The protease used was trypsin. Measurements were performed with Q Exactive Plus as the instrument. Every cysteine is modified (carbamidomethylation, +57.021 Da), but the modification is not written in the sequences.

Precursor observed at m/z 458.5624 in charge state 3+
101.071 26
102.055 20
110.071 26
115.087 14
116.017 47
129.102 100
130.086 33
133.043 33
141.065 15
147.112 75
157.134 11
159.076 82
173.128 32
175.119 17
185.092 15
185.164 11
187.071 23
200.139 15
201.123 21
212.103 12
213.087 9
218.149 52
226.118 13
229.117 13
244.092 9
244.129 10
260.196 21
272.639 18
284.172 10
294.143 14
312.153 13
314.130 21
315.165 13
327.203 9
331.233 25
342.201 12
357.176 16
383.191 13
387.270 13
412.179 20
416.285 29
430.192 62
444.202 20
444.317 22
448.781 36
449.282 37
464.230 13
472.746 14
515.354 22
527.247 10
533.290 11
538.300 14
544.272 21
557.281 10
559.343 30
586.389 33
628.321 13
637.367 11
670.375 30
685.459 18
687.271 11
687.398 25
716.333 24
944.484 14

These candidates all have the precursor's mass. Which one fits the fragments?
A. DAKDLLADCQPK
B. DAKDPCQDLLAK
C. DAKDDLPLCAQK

Pick B, DAKDPCQDLLAK. Tally of matched b and y ions: 6 for A, 13 for B and 6 for C.

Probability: 99%
Peak annotations: 101.071 = imm. Q, 129.102 = y1-H2O, 130.086 = y1-NH3, 133.043 = imm. C(cam), 147.112 = y1, 159.076 = a2, 187.071 = b2, 200.139 = y2-H2O, 201.123 = y2-NH3, 218.149 = y2, 315.165 = b3, 331.233 = y3, 342.201 = internal DLL, 357.176 = internal QDL, 412.179 = b4-H2O, 430.192 = b4, 444.317 = y4, 464.230 = y8-NH3^2, 472.746 = y8^2, 527.247 = b5, 559.343 = y5, 670.375 = y6-NH3, 687.271 = b6, 687.398 = y6, 944.484 = y8